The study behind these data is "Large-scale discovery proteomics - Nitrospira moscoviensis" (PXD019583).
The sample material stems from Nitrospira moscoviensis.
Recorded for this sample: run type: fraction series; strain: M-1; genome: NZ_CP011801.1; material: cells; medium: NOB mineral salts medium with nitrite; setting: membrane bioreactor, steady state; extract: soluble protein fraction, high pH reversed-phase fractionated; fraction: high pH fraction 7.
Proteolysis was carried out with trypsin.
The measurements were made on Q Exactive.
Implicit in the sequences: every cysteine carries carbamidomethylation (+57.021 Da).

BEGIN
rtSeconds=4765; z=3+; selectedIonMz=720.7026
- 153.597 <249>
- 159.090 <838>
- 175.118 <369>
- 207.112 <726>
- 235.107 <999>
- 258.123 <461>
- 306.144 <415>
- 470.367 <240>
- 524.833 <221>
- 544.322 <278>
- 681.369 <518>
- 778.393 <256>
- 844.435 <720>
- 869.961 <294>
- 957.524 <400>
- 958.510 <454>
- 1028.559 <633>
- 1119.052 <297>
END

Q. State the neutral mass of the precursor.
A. 2159.086 Da; that is (m/z − 1.00728) times 3.

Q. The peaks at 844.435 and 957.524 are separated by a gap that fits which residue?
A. The residue mass of leucine or isoleucine (L/I) is 113.084, which matches the gap of 113.089.

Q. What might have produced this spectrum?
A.
1. AYAWLGQNDLALYHANLAR: confident

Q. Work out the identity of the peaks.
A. b2 235.11 | Imm-W 159.09 | a2 207.11 | y7 844.44 | y9 1028.56 | internal AW 258.12 | b3 306.14 | y8 957.52 | y1 175.12 | y5 544.32 | y14++ 778.39